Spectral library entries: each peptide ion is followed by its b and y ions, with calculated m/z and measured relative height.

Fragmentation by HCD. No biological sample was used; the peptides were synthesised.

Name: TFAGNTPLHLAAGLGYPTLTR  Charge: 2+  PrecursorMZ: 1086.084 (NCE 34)
(1119.616 10000) (y11); (175.119 7808) (y1); (1232.700 5898) (y12); (1048.579 5542) (y10); (1579.896 4810) (y15); (977.541 4253) (y9); (1369.759 3831) (y13); (587.351 3247) (y5); (807.436 2449) (y7); (939.468 2433) (b9);
(1052.552 1752) (b10); (249.123 1692) (b2)

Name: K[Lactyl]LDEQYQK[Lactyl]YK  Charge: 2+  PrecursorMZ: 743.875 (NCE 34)
(1173.542 10000) (y8); (314.207 5645) (b2); (147.113 4236) (y1); (510.292 3762) (y3); (801.414 3706) (y5); (429.234 3167) (b3); (1058.515 2764) (y7); (1286.626 2759) (y9); (310.176 2214) (y2); (929.473 1857) (y6);
(638.351 1572) (y4); (686.336 584) (b5)

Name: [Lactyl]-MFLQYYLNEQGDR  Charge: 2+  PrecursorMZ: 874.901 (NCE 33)
(351.137 10000) (b2); (1157.522 7983) (y9); (994.459 6543) (y8); (464.221 3750) (b3); (831.396 3669) (y7); (1285.581 3586) (y10); (718.311 3464) (y6); (175.119 2175) (y1); (475.226 1559) (y4); (347.167 1109) (y3);
(755.343 1012) (b5); (604.269 952) (y5); (204.069 880) (b1); (1398.665 781) (y11); (592.280 701) (b4); (290.146 229) (y2); (1545.733 115) (y12); (918.407 93) (b6)

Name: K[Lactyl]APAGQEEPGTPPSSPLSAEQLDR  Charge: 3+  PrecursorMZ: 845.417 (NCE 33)
(698.857 10000) (y13(2+)); (1028.537 2827) (y9); (1299.654 2703) (y12); (1396.707 2092) (y13); (175.119 1548) (y1); (818.400 1543) (y7); (883.416 1262) (b8); (1202.601 1259) (y11); (1115.569 1136) (y10); (1138.537 840) (b11);
(731.368 643) (y6); (754.373 601) (b7); (531.289 570) (y4); (931.484 535) (y8); (660.331 531) (y5); (650.331 518) (y12(2+)); (272.160 484) (b2); (514.772 456) (y9(2+)); (625.330 359) (b6); (826.418 291) (y16(2+));
(290.146 228) (y2); (440.250 212) (b4); (369.213 165) (b3); (403.230 139) (y3)

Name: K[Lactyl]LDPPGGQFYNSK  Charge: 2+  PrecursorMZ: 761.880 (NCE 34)
(1094.526 10000) (y10); (429.234 5825) (b3); (997.474 4338) (y9); (547.767 3010) (y10(2+)); (314.207 2490) (b2); (900.421 2006) (y8); (499.241 1602) (y9(2+)); (147.113 1593) (y1); (658.320 1177) (y5); (1209.553 890) (y11);
(234.145 795) (y2); (511.251 732) (y4); (348.188 701) (y3); (843.400 668) (y7)

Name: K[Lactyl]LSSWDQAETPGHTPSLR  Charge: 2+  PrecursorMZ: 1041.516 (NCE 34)
(864.469 10000) (y8); (472.288 6431) (y4); (1408.682 4531) (y13); (1165.596 4099) (y11); (965.516 4050) (y9); (175.119 3972) (y1); (573.336 3123) (y5); (401.239 3074) (b3); (314.207 2891) (b2); (1293.655 2357) (y12);
(1094.559 1885) (y10); (1768.825 1396) (y16); (1594.761 1244) (y14); (789.378 1113) (b6); (710.394 1025) (y6); (1610.745 849) (b14)

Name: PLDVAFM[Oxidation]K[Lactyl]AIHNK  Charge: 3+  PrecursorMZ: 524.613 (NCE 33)
(326.171 10000) (b3); (398.215 9795) (y3); (782.452 8306) (y6); (261.156 7666) (y2); (582.336 7432) (y5); (147.113 5767) (y1); (496.277 5332) (b5); (425.239 4263) (b4); (511.299 4246) (y4); (211.144 3291) (b2);
(1076.556 2969) (y8); (643.345 2000) (b6); (929.487 1926) (y7); (574.300 1895) (y9(2+)); (1147.593 1820) (y9); (538.781 1798) (y8(2+)); (737.890 1785) (y12(2+)); (465.247 1704) (y7(2+)); (623.834 1129) (y10(2+)); (656.342 889) (b11(2+))

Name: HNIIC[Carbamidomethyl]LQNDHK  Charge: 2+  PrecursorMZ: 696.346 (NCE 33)
(252.109 10000) (b2); (284.172 5386) (y2); (365.193 5122) (b3); (1027.499 5015) (y8); (1140.583 3799) (y9); (1254.626 3613) (y10); (914.415 3560) (y7); (1108.520 2583) (b9); (478.277 2012) (b4); (513.242 1459) (y4);
(754.384 1335) (y6); (638.308 1028) (b5); (623.293 884) (b10(2+)); (399.199 829) (y3); (751.392 816) (b6); (641.300 757) (y5); (879.451 755) (b7); (147.113 535) (y1); (993.493 341) (b8); (514.253 264) (y8(2+))

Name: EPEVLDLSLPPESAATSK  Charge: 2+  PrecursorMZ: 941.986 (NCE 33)
(887.447 10000) (y9); (1087.563 1951) (y11); (1315.674 1005) (y13); (1428.758 856) (y14); (1000.531 829) (y10); (227.103 817) (b2); (234.145 817) (y2); (790.394 609) (y8); (455.214 543) (b4); (147.113 541) (y1);
(564.299 521) (y6); (796.409 470) (b7); (1200.647 463) (y12); (356.145 381) (b3); (406.230 349) (y4); (683.325 309) (b6); (477.267 263) (y5)

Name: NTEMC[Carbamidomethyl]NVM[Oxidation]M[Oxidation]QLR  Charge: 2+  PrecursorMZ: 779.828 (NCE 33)
(216.098 10000) (b2); (175.119 9590) (y1); (405.204 5376) (y6(2+)); (710.332 2502) (y5); (345.140 2473) (b3); (416.262 2177) (y3); (923.444 2114) (y7); (563.297 1885) (y4)

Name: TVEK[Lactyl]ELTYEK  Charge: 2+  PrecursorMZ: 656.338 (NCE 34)
(1111.552 10000) (y8); (201.123 7319) (b2); (147.113 5874) (y1); (782.393 5664) (y6); (540.266 4448) (y4); (982.509 4297) (y7); (439.219 3521) (y3); (653.350 3367) (y5); (330.166 3225) (b3); (276.155 2227) (y2)